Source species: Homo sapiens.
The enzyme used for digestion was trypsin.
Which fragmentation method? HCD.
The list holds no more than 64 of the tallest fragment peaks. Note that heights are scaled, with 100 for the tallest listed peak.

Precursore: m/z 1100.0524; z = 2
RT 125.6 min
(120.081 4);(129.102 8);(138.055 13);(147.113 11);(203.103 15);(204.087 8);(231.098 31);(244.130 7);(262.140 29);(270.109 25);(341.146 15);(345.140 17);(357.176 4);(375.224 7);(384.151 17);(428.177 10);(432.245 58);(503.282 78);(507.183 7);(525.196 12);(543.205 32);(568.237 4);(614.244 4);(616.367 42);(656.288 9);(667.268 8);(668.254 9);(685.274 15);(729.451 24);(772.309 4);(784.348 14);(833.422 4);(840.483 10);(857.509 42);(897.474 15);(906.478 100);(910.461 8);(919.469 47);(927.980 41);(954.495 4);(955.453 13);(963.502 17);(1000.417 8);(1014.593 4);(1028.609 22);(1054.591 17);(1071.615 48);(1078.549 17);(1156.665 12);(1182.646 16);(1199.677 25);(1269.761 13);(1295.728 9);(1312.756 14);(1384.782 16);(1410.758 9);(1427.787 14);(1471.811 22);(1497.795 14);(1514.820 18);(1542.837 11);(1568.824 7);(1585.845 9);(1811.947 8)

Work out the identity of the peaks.
147.113: y1 +K, 262.140: y2 +D, 375.224: y3 +L, 432.245: y4 +G, 503.282: y5 +A, 616.367: y6 +L, 729.451: y7 +L, 857.509: y8 +Q, 1014.593: y9 +R[Deamidated], 1071.615: y10 +G, 1199.677: y11 +Q, 1312.756: y12 +L, 1427.787: y13 +D, 1514.820: y14 +S, 1585.845: y15 +A, 927.980: y18 2+ +PGD, 231.098: b2 +TE, 345.140: b3 +N, 614.244: b6 +PGD, 685.274: b7 +A, 772.309: b8 +S, 1000.417: b10 +DL, 129.102: y1-H2O, 244.130: y2-H2O, 840.483: y8-NH3, 1054.591: y10-NH3, 1182.646: y11-NH3, 1295.728: y12-NH3, 1410.758: y13-NH3, 1497.795: y14-NH3, 1568.824: y15-NH3, 919.469: y18-NH3 2+, 667.268: b7-H2O, 668.254: b7-NH3, 203.103: a2, 270.109: PGD internal, 341.146: ENP internal, 357.176: DLQ internal, 384.151: NPGD internal, 428.177: PGDAS internal, 543.205: PGDASD internal

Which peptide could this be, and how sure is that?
{"TENPGDASDLQGR[Deamidated]QLLAGLDK": "very likely"}